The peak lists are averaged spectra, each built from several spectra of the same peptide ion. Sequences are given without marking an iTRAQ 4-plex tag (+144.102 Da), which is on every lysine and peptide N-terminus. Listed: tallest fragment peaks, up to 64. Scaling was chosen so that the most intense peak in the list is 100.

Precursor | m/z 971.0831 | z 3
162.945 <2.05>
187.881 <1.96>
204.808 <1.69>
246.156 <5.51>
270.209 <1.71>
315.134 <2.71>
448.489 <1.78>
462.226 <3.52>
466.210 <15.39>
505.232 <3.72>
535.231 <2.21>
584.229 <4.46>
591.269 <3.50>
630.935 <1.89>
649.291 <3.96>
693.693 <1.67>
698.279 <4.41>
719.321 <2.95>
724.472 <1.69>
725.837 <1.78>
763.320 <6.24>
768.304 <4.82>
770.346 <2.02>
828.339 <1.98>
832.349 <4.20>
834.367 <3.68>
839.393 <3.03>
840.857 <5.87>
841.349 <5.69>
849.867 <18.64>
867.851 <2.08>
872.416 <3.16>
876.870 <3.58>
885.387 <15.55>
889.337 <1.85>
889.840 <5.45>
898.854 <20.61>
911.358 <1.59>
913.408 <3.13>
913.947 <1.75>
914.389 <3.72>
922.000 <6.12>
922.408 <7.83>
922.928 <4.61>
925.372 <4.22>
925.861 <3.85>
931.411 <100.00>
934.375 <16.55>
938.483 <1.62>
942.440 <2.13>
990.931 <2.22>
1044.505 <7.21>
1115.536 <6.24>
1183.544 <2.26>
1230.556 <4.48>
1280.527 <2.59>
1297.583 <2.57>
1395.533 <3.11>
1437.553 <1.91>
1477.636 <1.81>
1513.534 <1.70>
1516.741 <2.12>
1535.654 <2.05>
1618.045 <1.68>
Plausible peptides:
1. TGSDHQS[+79.9663]TELDGTQDAIPAGDESEAR 80%
2. TGSDHQST[+79.9663]ELDGTQDAIPAGDESEAR 20%
The doubt is over which residue is modified.
Fragment ions, assuming the first:
- 931.411: y9
- 898.854: b15(2+)
- 849.867: b15-H3PO4(2+)
- 934.375: b16(2+)
- 885.387: b16-H3PO4(2+)
- 466.210: y9(2+)
- 1044.505: y10
- 1115.536: y11
- 763.320: y7
- 841.349: b14(2+)
- 246.156: b1
- 889.840: b15-H2O(2+)
- 768.304: b13-H2O(2+)
- 1230.556: y12
- 584.229: b9(2+)
- 698.279: b11(2+)
- 925.372: b16-H2O(2+)
- 832.349: b14-H2O(2+)
- 649.291: b11-H3PO4(2+)
- 925.861: b16-NH3(2+)
- 914.389: y9-NH3
- 505.232: b4
- 834.367: y8
- 462.226: y4
- 591.269: y5
- 913.408: y9-H2O
- 1395.533: b11
- 839.393: b7-H3PO4
- 315.134: internal QDA
- 1280.527: b10
- 1297.583: b11-H3PO4
- 990.931: b17(2+)
- 535.231: b9-H3PO4(2+)
- 1535.654: b13-H2O
- 770.346: b6

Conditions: The biological source of the sample is Mus musculus. MS2 fragmentation method: HCD.